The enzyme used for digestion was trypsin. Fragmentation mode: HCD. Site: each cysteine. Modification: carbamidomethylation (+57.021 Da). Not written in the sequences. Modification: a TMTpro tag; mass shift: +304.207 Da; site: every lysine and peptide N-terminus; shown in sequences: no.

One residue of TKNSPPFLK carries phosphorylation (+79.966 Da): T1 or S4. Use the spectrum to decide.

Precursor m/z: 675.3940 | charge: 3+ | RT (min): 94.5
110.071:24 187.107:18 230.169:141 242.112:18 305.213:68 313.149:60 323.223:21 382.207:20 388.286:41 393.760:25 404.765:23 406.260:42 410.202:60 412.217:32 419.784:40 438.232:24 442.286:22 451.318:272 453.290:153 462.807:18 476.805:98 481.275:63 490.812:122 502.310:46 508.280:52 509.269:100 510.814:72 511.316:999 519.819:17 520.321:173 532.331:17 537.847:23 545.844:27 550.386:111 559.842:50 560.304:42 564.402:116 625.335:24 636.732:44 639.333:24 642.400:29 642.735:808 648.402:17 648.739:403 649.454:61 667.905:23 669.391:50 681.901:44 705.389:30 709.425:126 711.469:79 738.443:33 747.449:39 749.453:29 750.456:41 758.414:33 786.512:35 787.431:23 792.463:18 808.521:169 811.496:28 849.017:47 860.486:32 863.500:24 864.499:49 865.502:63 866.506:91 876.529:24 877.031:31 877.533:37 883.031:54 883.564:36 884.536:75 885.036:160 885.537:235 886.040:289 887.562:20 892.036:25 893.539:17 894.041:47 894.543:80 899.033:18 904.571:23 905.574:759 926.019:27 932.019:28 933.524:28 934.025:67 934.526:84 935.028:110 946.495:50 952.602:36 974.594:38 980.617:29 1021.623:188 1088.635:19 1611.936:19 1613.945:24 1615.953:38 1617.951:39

Modification at S4 explains b1 at 406.260, b2^2 at 419.784 and b3^2 at 476.805; modification at T1 does not. S4 is the site: TKNS(+79.97)PPFLK.

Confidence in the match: 0.99
Explained peaks: 305.213 = intact tag, 404.765 = y4^2, 406.260 = b1, 419.784 = b2^2, 451.318 = y1, 453.290 = y5^2, 476.805 = b3^2, 511.316 = b4-98^2, 559.842 = b5-98^2, 560.304 = b4^2, 564.402 = y2, 642.735 = prec-98^3, 669.391 = prec-18^3, 681.901 = b7-98^2, 711.469 = y3, 738.443 = b8-98^2, 787.431 = b8^2, 808.521 = y4, 905.574 = y5, 952.602 = b3, 974.594 = y6-98, 1021.623 = b4-98, 1088.635 = y7-98